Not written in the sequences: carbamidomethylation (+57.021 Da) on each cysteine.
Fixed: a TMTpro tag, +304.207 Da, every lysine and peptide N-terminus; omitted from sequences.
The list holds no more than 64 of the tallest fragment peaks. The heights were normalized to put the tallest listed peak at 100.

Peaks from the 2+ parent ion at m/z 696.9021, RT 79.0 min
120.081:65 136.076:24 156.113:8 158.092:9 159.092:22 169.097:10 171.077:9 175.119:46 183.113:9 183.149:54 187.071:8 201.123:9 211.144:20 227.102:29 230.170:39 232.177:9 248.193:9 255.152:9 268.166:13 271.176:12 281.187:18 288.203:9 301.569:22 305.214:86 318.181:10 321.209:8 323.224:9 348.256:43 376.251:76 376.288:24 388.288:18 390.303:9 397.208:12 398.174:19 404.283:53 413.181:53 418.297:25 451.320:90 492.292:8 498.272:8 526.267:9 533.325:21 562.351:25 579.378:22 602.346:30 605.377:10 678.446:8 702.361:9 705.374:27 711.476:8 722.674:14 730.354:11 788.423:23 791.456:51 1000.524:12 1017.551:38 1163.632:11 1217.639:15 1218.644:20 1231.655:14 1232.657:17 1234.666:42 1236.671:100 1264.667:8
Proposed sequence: APEWLGFIR (confidence 99%)
Modified residues: only the fixed ones
Formula: C61[13C]7H102N14[15N]2O15
Matched intensity: 40%
Measured neutral mass: 1391.790 Da
Annotated peaks: 175.119 y1; 288.203 y2; 492.292 y4; 605.377 y5; 791.456 y6; 1017.551 y8; 376.251 b1; 602.346 b3; 788.423 b4; 158.092 y1-NH3; 271.176 y2-NH3; 1000.524 y8-NH3; 348.256 a1; 318.181 int LGF; 413.181 int PEW; 526.267 int PEWL; 730.354 int PEWLGF; 120.081 immonium F; 159.092 immonium W; 305.214 cleaved tag

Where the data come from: Origin (species): Rattus norvegicus. Experimental condition: material: whole brain. The sample was digested using trypsin. Tandem mass spectra were obtained on Orbitrap Fusion by means of HCD fragmentation.